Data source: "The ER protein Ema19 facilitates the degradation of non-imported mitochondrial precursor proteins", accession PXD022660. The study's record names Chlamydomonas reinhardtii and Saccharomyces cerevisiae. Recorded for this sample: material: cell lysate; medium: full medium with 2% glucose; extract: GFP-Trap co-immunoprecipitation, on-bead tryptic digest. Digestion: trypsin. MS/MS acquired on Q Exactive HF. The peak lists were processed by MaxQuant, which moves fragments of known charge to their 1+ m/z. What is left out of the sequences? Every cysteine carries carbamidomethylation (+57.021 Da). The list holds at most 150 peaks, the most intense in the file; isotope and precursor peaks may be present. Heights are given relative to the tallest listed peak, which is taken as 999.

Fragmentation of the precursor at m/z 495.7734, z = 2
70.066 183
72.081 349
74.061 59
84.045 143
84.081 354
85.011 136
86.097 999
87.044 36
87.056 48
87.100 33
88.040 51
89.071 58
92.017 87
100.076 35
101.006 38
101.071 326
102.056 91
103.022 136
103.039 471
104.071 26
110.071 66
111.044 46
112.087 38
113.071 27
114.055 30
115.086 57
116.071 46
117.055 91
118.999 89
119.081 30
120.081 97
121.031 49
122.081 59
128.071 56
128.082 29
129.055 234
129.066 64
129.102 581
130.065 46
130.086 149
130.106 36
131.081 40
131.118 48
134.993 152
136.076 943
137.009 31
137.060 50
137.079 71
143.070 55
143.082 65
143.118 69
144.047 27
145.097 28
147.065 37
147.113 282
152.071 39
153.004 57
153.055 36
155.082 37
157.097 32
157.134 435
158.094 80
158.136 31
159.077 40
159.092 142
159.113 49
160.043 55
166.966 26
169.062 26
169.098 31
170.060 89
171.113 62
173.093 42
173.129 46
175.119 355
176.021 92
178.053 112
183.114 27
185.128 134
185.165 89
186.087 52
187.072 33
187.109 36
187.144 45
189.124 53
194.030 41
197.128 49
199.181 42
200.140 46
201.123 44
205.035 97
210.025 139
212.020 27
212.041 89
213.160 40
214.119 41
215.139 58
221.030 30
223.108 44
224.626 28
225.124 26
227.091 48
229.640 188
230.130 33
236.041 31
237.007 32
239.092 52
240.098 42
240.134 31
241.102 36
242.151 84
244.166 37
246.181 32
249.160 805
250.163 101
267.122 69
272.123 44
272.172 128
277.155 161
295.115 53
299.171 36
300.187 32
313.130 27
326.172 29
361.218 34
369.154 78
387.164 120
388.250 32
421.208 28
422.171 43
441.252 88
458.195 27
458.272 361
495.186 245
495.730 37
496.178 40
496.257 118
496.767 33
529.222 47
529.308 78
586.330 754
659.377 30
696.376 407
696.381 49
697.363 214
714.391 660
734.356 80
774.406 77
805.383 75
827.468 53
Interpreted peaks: 86.097 [immonium L/I]; 136.076 [immonium Y]; 249.160 [a2]; 586.330 [y6]; 714.391 [y7]; 458.272 [y4]; 175.119 [y1]; 72.081 [immonium V]; 101.071 [immonium Q]; 697.363 [y7-17]; 229.640 [y4^2+]; 70.066 [immonium P]; 277.155 [b2]; 84.045 [immonium Q-17]; 250.163 [a2 M+1]; 242.151 [internal LQ]; 158.094 [y1-17]; 529.308 [y5]; 137.079 [immonium Y M+1]; 129.066 [internal GA]; 827.468 [y8]; 186.087 [internal QG]; 696.381 [y7-18]; 159.113 [internal SV-28]; 112.087 [immonium R-17]; 299.171 [internal LQG]; 187.109 [internal SV]; 361.218 [y3]; 87.100 [immonium L/I M+1]; 169.098 [internal AP]
Possible sequences: {"YLQGAPSVR": "99%"}
Elemental formula: C44H71N13O13
Precursor mass error: +2.8 ppm
Bond coverage: 7 of 8
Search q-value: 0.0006
Observed mass: 989.532 Da
Order taken from the database: S7-V8